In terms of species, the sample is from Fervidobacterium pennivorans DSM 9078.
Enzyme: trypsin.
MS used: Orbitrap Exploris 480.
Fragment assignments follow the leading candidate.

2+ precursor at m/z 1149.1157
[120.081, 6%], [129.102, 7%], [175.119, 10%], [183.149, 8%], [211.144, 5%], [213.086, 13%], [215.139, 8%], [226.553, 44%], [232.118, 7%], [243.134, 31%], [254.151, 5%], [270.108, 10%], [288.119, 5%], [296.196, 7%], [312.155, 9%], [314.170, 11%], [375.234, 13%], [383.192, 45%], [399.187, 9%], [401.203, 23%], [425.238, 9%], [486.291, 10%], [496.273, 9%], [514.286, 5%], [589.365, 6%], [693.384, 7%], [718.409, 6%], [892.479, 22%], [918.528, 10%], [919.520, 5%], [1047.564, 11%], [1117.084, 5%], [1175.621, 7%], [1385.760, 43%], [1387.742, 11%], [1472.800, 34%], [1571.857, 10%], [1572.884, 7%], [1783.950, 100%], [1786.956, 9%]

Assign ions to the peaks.
| m/z | ion |
|---|---|
| 175.119 | y1 +R |
| 375.234 | y3 +SL |
| 589.365 | y5 +TI |
| 718.409 | y6 +E |
| 918.528 | y8 +SI |
| 1047.564 | y9 +E |
| 1175.621 | y10 +Q |
| 1385.760 | y12 +PL |
| 693.384 | y12^2+ |
| 1472.800 | y13 +S |
| 1571.857 | y14 +V |
| 1783.950 | y16 +PD |
| 892.479 | y16^2+ |
| 243.134 | b2 +IE |
| 314.170 | b3 +A |
| 401.203 | b4 +S |
| 514.286 | b5 +I |
| 383.192 | b4-18 |
| 496.273 | b5-18 |
| 215.139 | a2 |
| 486.291 | a5 |
| 183.149 | internal-IP-28 |
| 211.144 | internal-IP |
| 213.086 | internal-PD |
| 270.108 | internal-EAS-18 |
| 288.119 | internal-EAS |
| 312.155 | internal-PDV |
| 399.187 | internal-PDVS |
| 425.238 | internal-IPDV |

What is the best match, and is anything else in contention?
IEASIPDVSPLQESIETISLR [99%]